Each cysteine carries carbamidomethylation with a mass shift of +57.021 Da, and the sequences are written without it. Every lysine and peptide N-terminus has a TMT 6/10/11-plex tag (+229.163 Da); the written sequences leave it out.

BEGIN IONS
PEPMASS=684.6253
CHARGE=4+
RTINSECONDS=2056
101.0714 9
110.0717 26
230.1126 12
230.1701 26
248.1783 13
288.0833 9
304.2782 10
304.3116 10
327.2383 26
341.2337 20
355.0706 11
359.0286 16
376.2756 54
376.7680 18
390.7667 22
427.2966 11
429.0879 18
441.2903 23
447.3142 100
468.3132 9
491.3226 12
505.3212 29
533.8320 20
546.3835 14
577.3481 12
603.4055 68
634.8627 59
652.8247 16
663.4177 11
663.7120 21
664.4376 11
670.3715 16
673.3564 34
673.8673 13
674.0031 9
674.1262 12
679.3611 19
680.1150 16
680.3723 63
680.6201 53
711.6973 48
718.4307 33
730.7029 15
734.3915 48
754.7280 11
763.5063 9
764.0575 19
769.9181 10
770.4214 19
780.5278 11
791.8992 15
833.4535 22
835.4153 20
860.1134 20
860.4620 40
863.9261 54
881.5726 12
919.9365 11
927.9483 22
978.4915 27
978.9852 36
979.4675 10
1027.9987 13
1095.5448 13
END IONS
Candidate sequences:
* RVPVVTQGSDAQALTQDDGVAK with a sodium ion in place of a proton (+21.982 Da) (unlocalised)	good
Observed mass: 2734.472 Da
Annotation:
Imm-Q	101.0714
int(TQ)	230.1126
tag ion	230.1701
b4(2+)	341.2337
y1	376.2756
b5(2+)	390.7667
b6(2+)	441.2903
y2	447.3142
b2-NH3	468.3132
b7(2+)	505.3212
b8(2+)	533.8320
y3	546.3835
b9(2+)	577.3481
y4	603.4055
b10(2+)	634.8627
b4-NH3	664.4376
b11(2+)	670.3715
parent-H2O(4+)	680.1150
parent-NH3(4+)	680.3723
parent-NH3(4+) 13C	680.6201
y5	718.4307
y12(2+)	734.3915
b5-NH3	763.5063
b13(2+)	769.9181
b13(2+) 13C	770.4214
b5	780.5278
y13(2+)	791.8992
y14(2+)	835.4153
y15(2+)	863.9261
b6	881.5726
y16(2+)	927.9483
y17(2+)	978.4915
y17(2+) 13C	978.9852
y18(2+)	1027.9987
b19(2+)	1095.5448

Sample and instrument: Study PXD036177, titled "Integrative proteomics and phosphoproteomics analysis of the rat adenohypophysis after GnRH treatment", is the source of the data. Species of origin: Rattus norvegicus. Experimental condition: material: adenohypophysis; multiplexed conditions: negative control and GnRH (gonadorelin) treated. The digestion used trypsin. The spectra come from Q Exactive HF, and fragmentation was by HCD.